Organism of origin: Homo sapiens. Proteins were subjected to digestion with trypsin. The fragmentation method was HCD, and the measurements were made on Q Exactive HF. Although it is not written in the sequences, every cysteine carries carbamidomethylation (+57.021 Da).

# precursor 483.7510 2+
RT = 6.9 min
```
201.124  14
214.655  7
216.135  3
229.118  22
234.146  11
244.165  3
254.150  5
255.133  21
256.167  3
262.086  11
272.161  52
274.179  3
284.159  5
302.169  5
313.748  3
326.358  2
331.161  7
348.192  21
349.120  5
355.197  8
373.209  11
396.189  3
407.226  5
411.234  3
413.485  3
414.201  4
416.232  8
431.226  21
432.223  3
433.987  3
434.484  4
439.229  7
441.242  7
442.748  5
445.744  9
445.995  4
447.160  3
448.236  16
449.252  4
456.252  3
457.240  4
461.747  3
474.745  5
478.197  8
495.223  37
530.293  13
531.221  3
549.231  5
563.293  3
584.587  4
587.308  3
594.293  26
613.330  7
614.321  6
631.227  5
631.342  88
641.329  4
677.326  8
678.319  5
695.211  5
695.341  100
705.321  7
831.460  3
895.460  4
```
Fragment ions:
y2: 234.146
y3: 348.192
y4: 495.223
y5: 594.293
y6: 695.341
y7: 895.460
y7^2: 448.236
b2: 272.161
b3: 373.209
y2-H2O: 216.135
y3-NH3: 331.161
y4-CH4SO: 431.226
y4-NH3: 478.197
y5-CH4SO: 530.293
y6-CH4SO: 631.342
y6-H2O: 677.326
y6-NH3: 678.319
y7-CH4SO: 831.460
y7-CH4SO^2: 416.232
y7-H2O^2: 439.229
b2-H2O: 254.150
b2-NH3: 255.133
b3-H2O: 355.197
a2: 244.165
precursor-H2O^2: 474.745
int(TV): 201.124
int(M(ox)N): 262.086
int(K(lac)T-CO): 274.179
int(K(lac)T-H2O): 284.159
int(K(lac)T): 302.169
int(M(ox)NS): 349.120
Likeliest peptide: AK(lac)TVM(ox)NSK (moderate, 75%)
Neutral mass: 965.487 Da